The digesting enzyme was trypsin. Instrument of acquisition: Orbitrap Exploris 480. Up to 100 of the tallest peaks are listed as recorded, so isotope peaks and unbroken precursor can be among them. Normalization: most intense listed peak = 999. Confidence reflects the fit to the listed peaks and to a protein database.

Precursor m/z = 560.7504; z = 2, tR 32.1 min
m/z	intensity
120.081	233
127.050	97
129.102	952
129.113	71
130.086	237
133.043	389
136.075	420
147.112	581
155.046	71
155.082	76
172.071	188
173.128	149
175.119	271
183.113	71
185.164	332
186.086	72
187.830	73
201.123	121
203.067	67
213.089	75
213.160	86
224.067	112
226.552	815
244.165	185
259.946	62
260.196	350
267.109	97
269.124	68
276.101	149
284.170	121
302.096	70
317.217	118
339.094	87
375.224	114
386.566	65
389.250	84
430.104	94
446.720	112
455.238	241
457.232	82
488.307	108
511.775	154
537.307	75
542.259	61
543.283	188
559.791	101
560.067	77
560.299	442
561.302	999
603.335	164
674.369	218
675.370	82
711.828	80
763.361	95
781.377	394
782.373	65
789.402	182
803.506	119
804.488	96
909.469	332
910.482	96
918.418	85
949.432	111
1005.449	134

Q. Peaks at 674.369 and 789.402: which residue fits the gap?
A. For a gap of 115.033, the match is aspartate (D), with residue mass 115.027.

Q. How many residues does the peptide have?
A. 10 residues.

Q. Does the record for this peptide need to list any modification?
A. Yes, list carbamidomethylation on C3.

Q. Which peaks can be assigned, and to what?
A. 147.112 (y1) | 260.196 (y2) | 375.224 (y3) | 488.307 (y4) | 603.335 (y5) | 674.369 (y6) | 789.402 (y7) | 949.432 (y8) | 172.071 (b2) | 129.102 (y1-H2O) | 130.086 (y1-NH3) | 155.046 (b2-NH3) | 430.104 (b4-NH3) | 302.096 (int DAD) | 457.232 (int DIDL) | 133.043 (imm C(cam)) | 675.370 (y6 M+1)

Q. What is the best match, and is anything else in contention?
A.
#1 GNC(cam)DADIDLK, probability 99%

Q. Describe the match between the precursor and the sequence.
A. The calculated m/z is 560.7506, so the error is -0.3 ppm.

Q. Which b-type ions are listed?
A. b2.